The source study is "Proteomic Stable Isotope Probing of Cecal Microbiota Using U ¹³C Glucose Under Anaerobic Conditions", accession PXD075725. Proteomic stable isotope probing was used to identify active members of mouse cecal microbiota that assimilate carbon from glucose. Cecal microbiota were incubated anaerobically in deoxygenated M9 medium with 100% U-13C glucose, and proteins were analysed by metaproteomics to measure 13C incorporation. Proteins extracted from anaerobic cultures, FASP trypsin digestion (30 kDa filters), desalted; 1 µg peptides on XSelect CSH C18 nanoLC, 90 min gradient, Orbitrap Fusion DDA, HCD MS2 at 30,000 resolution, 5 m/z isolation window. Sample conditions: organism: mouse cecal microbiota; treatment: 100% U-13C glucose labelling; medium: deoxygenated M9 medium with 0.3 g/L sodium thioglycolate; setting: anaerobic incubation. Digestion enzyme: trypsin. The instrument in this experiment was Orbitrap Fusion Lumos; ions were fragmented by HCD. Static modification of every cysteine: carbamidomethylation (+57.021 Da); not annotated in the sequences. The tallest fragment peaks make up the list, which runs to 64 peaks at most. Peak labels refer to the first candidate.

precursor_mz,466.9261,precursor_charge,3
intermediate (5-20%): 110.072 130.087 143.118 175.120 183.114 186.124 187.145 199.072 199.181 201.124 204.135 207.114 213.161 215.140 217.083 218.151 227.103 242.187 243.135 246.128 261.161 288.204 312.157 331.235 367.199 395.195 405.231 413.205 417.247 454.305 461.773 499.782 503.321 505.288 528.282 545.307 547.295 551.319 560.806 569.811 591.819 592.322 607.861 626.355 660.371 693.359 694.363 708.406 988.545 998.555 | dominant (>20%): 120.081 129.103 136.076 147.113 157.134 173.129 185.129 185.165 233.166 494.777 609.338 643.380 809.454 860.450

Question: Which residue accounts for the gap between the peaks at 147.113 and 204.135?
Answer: The residue mass of glycine (G) is 57.021, which matches the gap of 57.022.

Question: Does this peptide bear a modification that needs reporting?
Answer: The answer is no.

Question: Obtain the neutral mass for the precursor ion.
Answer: Neutral mass = 3 × (m/z − 1.00728) = 1397.756 Da.

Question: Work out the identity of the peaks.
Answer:
imm. F: 120.081
y1-H2O: 129.103
a2: 233.166
y7: 809.454
imm. Y: 136.076
y1: 147.113
y5: 609.338
y2: 204.135
y10++: 569.811
y10-H2O++: 560.806
y6: 708.406
y2-H2O: 186.124
y1-NH3: 130.087
y3: 367.199
b2: 261.161
y9++: 505.288
y7++: 405.231
y11++: 626.355
y8++: 461.773

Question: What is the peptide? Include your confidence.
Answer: FIESITVNKYGK (almost certain)

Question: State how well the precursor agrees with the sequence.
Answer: With a calculated m/z of 466.9258, the error comes to +0.7 ppm.

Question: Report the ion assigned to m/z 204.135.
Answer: The identity of the m/z 204.135 peak is y2: the last 2 residues (GK), charge 1+.